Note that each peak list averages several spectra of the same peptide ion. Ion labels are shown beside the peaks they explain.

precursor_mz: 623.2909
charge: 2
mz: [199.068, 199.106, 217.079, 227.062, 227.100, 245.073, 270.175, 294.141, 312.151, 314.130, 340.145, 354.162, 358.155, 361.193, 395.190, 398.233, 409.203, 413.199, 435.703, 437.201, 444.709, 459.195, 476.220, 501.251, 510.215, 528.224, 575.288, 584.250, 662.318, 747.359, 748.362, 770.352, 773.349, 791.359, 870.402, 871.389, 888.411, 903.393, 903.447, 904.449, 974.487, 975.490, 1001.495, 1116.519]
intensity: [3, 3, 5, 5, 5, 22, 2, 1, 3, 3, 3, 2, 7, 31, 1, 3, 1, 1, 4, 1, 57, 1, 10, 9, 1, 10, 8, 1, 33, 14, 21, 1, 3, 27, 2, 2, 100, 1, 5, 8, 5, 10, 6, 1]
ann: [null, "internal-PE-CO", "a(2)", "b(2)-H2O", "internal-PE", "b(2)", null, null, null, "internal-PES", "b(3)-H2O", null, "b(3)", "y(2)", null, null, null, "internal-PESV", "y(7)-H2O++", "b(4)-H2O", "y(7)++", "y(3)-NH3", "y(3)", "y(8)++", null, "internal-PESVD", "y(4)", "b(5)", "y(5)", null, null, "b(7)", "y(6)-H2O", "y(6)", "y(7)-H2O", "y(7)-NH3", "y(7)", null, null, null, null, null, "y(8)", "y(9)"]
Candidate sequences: {"EDLPESVDWR": "99%"}
PTMs: none; Calculated monoisotopic mass: 1244.5673 Da; Intensity explained: 81%; Backbone bonds with an ion: 8 of 9; Order taken from the database: W9-R10

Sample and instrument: Derived from Zea mays. Peptides were fragmented with CID.